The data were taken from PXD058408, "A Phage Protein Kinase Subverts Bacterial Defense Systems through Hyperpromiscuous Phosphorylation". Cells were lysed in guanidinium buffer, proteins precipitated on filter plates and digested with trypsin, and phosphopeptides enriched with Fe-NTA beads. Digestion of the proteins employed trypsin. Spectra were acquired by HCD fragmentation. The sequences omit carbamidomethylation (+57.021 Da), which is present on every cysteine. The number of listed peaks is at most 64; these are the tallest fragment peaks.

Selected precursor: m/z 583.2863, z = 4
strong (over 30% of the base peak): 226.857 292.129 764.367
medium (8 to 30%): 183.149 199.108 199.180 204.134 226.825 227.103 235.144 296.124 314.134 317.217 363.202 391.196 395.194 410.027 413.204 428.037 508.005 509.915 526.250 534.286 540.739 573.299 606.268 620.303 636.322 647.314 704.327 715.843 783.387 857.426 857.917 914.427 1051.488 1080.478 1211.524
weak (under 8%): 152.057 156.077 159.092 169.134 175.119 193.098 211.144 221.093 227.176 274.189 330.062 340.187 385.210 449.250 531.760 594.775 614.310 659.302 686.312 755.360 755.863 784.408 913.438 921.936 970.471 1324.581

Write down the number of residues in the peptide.
Residue count: 21.

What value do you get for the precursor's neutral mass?
Take the m/z, subtract 1.00728, multiply what remains by 4, and you get 2329.116 Da.

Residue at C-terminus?
K, that is, lysine.

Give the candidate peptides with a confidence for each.
AGYVPESVPLEHHMFGMMLGK, probability 99%

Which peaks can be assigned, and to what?
183.15,int(PL-CO)
193.10,int(GY-CO)
199.11,int(PE-CO)
204.13,y2
211.14,int(PL)
221.09,int(GY)
227.10,int(PE)
292.13,b3
296.12,int(PES-H2O)
314.13,int(PES)
317.22,y3
340.19,int(PLE)
363.20,a4
391.20,b4
413.20,int(VPES)
509.92,y13 3+
526.25,y9 2+
594.78,y10 2+
636.32,y6
647.31,y17 3+
659.30,y11 2+
686.31,b7-H2O
704.33,b7
715.84,y12 2+
755.36,y13-H2O 2+
755.86,y13-NH3 2+
764.37,y13 2+
783.39,y7
857.43,y15 2+
913.44,y16-NH3 2+
914.43,y8
921.94,y16 2+
970.47,y17 2+
1051.49,y9

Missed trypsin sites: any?
No missed sites.

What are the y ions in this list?
y2, y3, y6, y7, y8, y9, y10, y11, y12, y13, y15, y16 and y17.